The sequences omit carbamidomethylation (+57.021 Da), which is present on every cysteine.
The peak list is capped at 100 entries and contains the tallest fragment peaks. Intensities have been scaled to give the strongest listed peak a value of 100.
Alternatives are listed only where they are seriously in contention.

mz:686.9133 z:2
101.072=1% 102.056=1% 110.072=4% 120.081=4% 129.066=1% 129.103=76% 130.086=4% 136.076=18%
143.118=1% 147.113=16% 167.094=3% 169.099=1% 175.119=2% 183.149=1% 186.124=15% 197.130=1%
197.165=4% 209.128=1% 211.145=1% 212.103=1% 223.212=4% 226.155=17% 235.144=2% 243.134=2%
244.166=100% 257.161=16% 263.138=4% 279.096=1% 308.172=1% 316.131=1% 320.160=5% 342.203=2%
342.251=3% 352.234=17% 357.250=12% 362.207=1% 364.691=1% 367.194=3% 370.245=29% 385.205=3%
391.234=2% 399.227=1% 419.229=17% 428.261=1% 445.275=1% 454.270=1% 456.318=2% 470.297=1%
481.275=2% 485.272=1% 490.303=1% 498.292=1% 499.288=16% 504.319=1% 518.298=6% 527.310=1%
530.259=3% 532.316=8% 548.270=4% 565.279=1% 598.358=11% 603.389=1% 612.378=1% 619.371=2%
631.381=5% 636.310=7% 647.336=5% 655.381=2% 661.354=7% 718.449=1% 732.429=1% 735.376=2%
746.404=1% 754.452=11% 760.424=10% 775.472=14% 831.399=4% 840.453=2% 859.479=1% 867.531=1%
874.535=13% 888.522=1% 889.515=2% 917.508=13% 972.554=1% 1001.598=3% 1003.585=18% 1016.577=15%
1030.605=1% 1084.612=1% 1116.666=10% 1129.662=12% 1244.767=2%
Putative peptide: AGKLEVGVYVIPK
Conf.: 0.99
Monoisotopic mass: 1371.8126 Da
Intensity explained: 80%
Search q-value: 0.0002
Protein: Adenosylhomocysteinase (BJF96_g5168, A0A2J8F7L7)
Protein positions: 393-405
Fragment assignments: y(2) = 244.166, y(1)-H2O = 129.103, b(4) = 370.245, y(9) = 1003.585, immonium Y = 136.076, internal VGVY = 419.229, b(4)-H2O = 352.234, y(2)-H2O = 226.155, b(3) = 257.161, b(5) = 499.288, y(1) = 147.113, internal GK = 186.124, b(10) = 1016.577, y(7) = 775.472, y(8) = 874.535, b(9) = 917.508, b(11) = 1129.662, y(3) = 357.250, b(6) = 598.358, b(8) = 754.452, y(10) = 1116.666, internal GVY = 320.160, y(1)-NH3 = 130.086, internal VY = 263.138, a(4) = 342.251, internal EVGV = 385.205, y(11) = 1244.767, y(4) = 456.318, b(7) = 655.381, internal LEV = 342.203, internal LE = 243.134, a(9) = 889.515, b(5)-H2O = 481.275, internal VY-CO = 235.144, b(2) = 129.066, internal VYV = 362.207, internal IP-CO = 183.149, internal KLEV = 470.297, internal LEVG = 399.227, internal IP = 211.145, y(6) = 718.449, a(2) = 101.072, immonium E = 102.056

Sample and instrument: The specimen is from Verticillium dahliae JR2. Experimental condition: strain: JR2; material: mycelium; medium: simulated xylem medium; time: 2 days; extract: GFP pull-down eluate. Cleavage enzyme: trypsin. Measured on Q Exactive HF. Fragment m/z values are singly charged equivalents where a charge could be assigned, and as recorded otherwise.